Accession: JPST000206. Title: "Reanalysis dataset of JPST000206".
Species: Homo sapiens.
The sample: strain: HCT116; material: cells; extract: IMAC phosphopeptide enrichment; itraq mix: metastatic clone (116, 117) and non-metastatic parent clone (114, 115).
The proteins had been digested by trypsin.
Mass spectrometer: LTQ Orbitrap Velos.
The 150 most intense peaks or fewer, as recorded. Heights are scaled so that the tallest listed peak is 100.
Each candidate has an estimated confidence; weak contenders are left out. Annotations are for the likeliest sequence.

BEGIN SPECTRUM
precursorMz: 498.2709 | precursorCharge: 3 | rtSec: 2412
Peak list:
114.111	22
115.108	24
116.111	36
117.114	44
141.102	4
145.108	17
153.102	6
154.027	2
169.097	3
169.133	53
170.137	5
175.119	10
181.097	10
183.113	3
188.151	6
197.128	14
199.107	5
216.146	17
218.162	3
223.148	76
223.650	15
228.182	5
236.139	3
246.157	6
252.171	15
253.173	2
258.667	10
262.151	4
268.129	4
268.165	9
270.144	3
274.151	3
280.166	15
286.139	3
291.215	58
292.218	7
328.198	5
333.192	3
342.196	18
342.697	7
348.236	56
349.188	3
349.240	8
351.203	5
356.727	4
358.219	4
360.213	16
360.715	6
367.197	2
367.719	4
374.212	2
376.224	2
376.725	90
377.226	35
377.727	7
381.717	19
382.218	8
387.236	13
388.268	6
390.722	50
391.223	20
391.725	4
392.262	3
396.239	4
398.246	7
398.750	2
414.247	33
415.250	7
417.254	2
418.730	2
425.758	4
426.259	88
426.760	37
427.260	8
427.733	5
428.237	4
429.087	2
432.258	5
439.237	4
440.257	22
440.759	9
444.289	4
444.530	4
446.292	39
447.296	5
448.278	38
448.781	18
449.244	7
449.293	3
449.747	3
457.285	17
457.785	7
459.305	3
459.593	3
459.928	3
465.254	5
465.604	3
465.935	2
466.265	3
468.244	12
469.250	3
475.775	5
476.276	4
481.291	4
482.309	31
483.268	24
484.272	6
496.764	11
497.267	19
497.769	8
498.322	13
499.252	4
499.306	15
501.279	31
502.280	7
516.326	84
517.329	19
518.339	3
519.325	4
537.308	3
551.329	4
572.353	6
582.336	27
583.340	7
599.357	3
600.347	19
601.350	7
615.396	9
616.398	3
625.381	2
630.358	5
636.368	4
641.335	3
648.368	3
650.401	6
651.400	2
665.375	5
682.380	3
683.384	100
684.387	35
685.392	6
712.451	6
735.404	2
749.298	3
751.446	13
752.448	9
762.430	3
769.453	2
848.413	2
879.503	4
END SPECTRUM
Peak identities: 291.22 = y1+ +K[iTRAQ4plex] | 348.24 = y2+ +G | 223.15 = y3++ +P | 516.33 = y4+ +A | 258.67 = y4++ | 615.40 = y5+ +V | 712.45 = y6+ +P | 356.73 = y6++ | 216.15 = b1+ +[iTRAQ4plex]-A | 414.25 = b3+ +PT | 501.28 = b4+ +S | 600.35 = b5+ +V | 398.25 = y7-H3PO4++ | 396.24 = b3-H2O+ | 483.27 = b4-H2O+ | 582.34 = b5-H2O+ | 683.38 = b6-H3PO4+ | 879.50 = b8-H3PO4+ | 188.15 = a1+ | 572.35 = a5+ | 141.10 = int. AP-CO | 169.10 = int. AP | 169.13 = int. PV-CO | 181.10 = int. PT-H2O | 197.13 = int. PV | 199.11 = int. PT | 268.13 = int. PTS-H2O | 268.17 = int. PVA | 286.14 = int. PTS | 145.11 = whole tag | 114.11 = reporter | 115.11 = reporter | 116.11 = reporter | 117.11 = reporter | 170.14 = int. PV-CO isotope | 223.65 = y3++ isotope | 292.22 = y1+ isotope | 349.24 = y2+ isotope | 398.75 = y7-H3PO4++ isotope | 415.25 = b3+ isotope | 484.27 = b4-H2O+ isotope | 502.28 = b4+ isotope | 517.33 = y4+ isotope | 583.34 = b5-H2O+ isotope | 601.35 = b5+ isotope | 616.40 = y5+ isotope | 684.39 = b6-H3PO4+ isotope | 685.39 = b6-H3PO4+ 2nd isotope
What it could be:
  [iTRAQ4plex]-APTSVT[Phospho]PVAPGK[iTRAQ4plex]: 99%
PTMs: an iTRAQ 4-plex tag on the N-terminus, phosphorylation on T6 and an iTRAQ 4-plex tag on K12
Calculated mass: 1491.7942 Da
Explained intensity: 49%
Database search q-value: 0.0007
Protein match: mRNA-decapping enzyme 1B (DCP1B, Q8IZD4)
Taxon: Homo sapiens